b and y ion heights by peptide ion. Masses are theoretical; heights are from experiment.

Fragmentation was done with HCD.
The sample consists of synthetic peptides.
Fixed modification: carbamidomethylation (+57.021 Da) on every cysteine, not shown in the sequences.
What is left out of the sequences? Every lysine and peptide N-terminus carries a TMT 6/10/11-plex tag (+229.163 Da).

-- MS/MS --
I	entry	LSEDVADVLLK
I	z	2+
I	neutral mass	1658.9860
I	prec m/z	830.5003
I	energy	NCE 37
Ion m/z & Rel. Int. & Annotation \\
959.488 & 999 & b7+ \\
674.356 & 949 & b4+ \\
376.276 & 649 & y1+ \\
701.512 & 500 & y4+ \\
489.360 & 420 & y2+ \\
1058.557 & 420 & b8+ \\
343.254 & 390 & b1+ \\
1171.641 & 350 & b9+ \\
602.444 & 320 & y3+ \\
986.645 & 270 & y7+ \\
773.424 & 260 & b5+ \\
887.576 & 230 & y6+ \\
1317.746 & 230 & y10+ \\
816.539 & 180 & y5+ \\
844.461 & 180 & b6+ \\
559.329 & 160 & b3+ \\
430.286 & 150 & b2+ \\
1284.725 & 150 & b10+ \\
1101.672 & 120 & y8+ \\
1230.714 & 60 & y9+ \\

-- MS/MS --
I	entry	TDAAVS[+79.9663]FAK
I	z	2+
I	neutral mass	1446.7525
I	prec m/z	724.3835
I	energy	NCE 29
Ion m/z & Rel. Int. & Annotation \\
446.245 & 999 & b2+ \\
376.276 & 649 & y1+ \\
594.381 & 490 & y3+ \\
588.319 & 450 & b4+ \\
687.387 & 400 & b5+ \\
517.282 & 260 & b3+ \\
331.218 & 230 & b1+ \\
447.313 & 220 & y2+ \\
1002.522 & 110 & y7+ \\
761.380 & 90 & y4+ \\
1117.549 & 40 & y8+ \\

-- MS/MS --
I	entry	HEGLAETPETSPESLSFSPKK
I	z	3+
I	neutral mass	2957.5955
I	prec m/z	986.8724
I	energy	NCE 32
Ion m/z & Rel. Int. & Annotation \\
376.276 & 999 & y1+ \\
866.457 & 785 & b6+ \\
967.505 & 785 & b7+ \\
830.586 & 714 & y3+ \\
917.618 & 571 & y4+ \\
1151.719 & 571 & y6+ \\
737.414 & 500 & b5+ \\
367.229 & 428 & b1+ \\
496.272 & 428 & b2+ \\
666.377 & 428 & b4+ \\
789.469 & 428 & y10++ \\
553.293 & 357 & b3+ \\
1577.930 & 357 & y10+ \\
996.556 & 285 & y14++ \\
1064.687 & 285 & y5+ \\
415.797 & 214 & y3++ \\
459.313 & 214 & y4++ \\
1193.600 & 214 & b9+ \\
1351.835 & 214 & y8+ \\
1381.680 & 214 & b11+ \\
369.211 & 143 & b5++ \\
433.732 & 143 & b6++ \\
484.256 & 143 & b7++ \\
532.847 & 143 & y5++ \\
576.363 & 143 & y6++ \\
597.304 & 143 & b9++ \\
632.905 & 143 & y7++ \\
733.534 & 143 & y2+ \\
832.985 & 143 & y11++ \\
1264.803 & 143 & y7+ \\
676.421 & 71 & y8++ \\
883.509 & 71 & y12++ \\
1047.080 & 71 & y15++ \\
1294.648 & 71 & b10+ \\
1664.962 & 71 & y11+ \\

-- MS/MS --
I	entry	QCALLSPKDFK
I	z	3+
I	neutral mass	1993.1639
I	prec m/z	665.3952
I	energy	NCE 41
Ion m/z & Rel. Int. & Annotation \\
523.344 & 999 & y2+ \\
702.381 & 879 & b4+ \\
589.297 & 789 & b3+ \\
815.465 & 569 & b5+ \\
358.229 & 539 & b1+ \\
376.276 & 509 & y1+ \\
518.259 & 509 & b2+ \\
546.845 & 480 & y5++ \\
902.497 & 390 & b6+ \\
1092.682 & 290 & y5+ \\
638.371 & 280 & y3+ \\
736.421 & 260 & b9++ \\
1179.714 & 220 & y6+ \\
818.978 & 170 & y10++ \\
646.903 & 90 & y7++ \\
1292.798 & 90 & y7+ \\
995.629 & 70 & y4+ \\
738.963 & 60 & y9++ \\
120.081 & 50 & imm(F) \\
678.907 & 50 & b8++ \\

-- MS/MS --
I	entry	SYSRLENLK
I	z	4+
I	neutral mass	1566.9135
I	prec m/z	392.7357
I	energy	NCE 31
Ion m/z & Rel. Int. & Annotation \\
540.288 & 999 & b7++ \\
376.276 & 959 & y1+ \\
483.266 & 360 & b6++ \\
544.835 & 120 & y7++ \\
362.203 & 90 & b4++ \\
489.360 & 70 & y2+ \\
418.745 & 40 & b5++ \\
480.266 & 40 & b2+ \\
245.184 & 20 & y2++ \\
603.403 & 20 & y3+ \\
302.205 & 10 & y3++ \\

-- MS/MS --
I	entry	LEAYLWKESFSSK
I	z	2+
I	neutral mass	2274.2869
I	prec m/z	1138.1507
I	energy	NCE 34
Ion m/z & Rel. Int. & Annotation \\
819.481 & 999 & b5+ \\
706.397 & 969 & b4+ \\
376.276 & 869 & y1+ \\
472.297 & 849 & b2+ \\
543.334 & 749 & b3+ \\
913.483 & 719 & y6+ \\
343.254 & 689 & b1+ \\
784.440 & 549 & y5+ \\
728.914 & 500 & y8++ \\
785.456 & 460 & y9++ \\
550.340 & 450 & y3+ \\
463.308 & 350 & y2+ \\
902.506 & 310 & y11++ \\
1270.741 & 290 & y7+ \\
863.484 & 220 & b10++ \\
866.987 & 210 & y10++ \\
967.027 & 200 & y12++ \\
1362.819 & 190 & b7+ \\
697.408 & 180 & y4+ \\
1005.561 & 180 & b6+ \\
907.000 & 160 & b11++ \\
635.874 & 120 & y7++ \\
1491.861 & 120 & b8+ \\

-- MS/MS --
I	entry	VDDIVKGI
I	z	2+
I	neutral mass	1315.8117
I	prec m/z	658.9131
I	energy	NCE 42
Ion m/z & Rel. Int. & Annotation \\
559.292 & 999 & b3+ \\
672.377 & 360 & b4+ \\
444.266 & 330 & b2+ \\
546.381 & 330 & y3+ \\
771.445 & 270 & b5+ \\
645.450 & 180 & y4+ \\
758.534 & 180 & y5+ \\
329.239 & 170 & b1+ \\
564.855 & 110 & b6++ \\
873.561 & 110 & y6+ \\
988.588 & 100 & y7+ \\
593.366 & 70 & b7++ \\
132.102 & 10 & y1+ \\
437.284 & 10 & y6++ \\

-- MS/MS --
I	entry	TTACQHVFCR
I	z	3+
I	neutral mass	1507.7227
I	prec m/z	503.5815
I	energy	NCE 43
Ion m/z & Rel. Int. & Annotation \\
503.303 & 999 & b3+ \\
482.218 & 889 & y3+ \\
581.286 & 879 & y4+ \\
432.266 & 729 & b2+ \\
663.333 & 549 & b4+ \\
175.119 & 470 & y1+ \\
791.392 & 330 & b5+ \\
718.345 & 300 & y5+ \\
331.218 & 290 & b1+ \\
335.150 & 200 & y2+ \\
359.676 & 90 & y5++ \\
464.729 & 90 & b6++ \\
846.404 & 70 & y6+ \\
1006.435 & 40 & y7+ \\
1077.472 & 30 & y8+ \\
514.263 & 20 & b7++ \\